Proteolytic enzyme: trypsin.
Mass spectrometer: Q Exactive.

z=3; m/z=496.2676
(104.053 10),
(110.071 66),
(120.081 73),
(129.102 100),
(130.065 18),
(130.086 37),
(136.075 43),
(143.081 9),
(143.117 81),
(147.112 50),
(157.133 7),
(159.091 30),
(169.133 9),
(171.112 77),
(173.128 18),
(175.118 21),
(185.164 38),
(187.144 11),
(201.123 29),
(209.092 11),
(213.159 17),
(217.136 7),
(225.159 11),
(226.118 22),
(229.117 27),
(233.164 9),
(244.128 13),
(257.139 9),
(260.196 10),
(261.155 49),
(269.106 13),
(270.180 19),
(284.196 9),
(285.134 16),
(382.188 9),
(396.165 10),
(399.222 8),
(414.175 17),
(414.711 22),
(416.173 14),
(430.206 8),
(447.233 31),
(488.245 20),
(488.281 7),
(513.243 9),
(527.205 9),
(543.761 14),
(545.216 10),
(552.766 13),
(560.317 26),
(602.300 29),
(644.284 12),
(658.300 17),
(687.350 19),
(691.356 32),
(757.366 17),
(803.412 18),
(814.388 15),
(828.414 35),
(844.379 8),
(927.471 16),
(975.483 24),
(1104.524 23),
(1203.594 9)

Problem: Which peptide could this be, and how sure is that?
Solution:
1. LGLVEFHMLWNK (0.99)

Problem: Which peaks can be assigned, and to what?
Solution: 104.053: immonium M; 110.071: immonium H; 120.081: immonium F; 129.102: y1-18; 130.086: y1-17; 143.117: a2; 147.112: y1; 159.091: immonium W; 171.112: b2; 185.164: internal LV-28; 201.123: internal VE-28; 213.159: internal LV; 229.117: internal VE; 244.128: y2-17; 257.139: internal FH-28; 261.155: y2; 269.106: internal HM; 270.180: internal GLV; 284.196: b3; 285.134: internal FH; 382.188: internal HML; 396.165: internal EFH-18; 399.222: internal GLVE; 414.175: internal EFH; 414.711: y6^2; 416.173: internal FHM; 430.206: y3-17; 447.233: y3; 488.245: y7^2; 513.243: internal VEFH; 543.761: y8-18^2; 545.216: internal EFHM; 552.766: y8^2; 560.317: y4; 602.300: y9^2; 687.350: y11^2; 691.356: y5; 828.414: y6; 927.471: b8; 975.483: y7; 1104.524: y8; 1203.594: y9

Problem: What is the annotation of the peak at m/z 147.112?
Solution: The ion y1 gives the peak at m/z 147.112; it corresponds to the last residue (K), charge 1+.

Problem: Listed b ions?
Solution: b2, b3 and b8.

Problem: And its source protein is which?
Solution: calpain-2 (LOC115597148, A0A671YQ70), residues 589 to 600.

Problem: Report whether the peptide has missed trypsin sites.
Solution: No missed cleavages.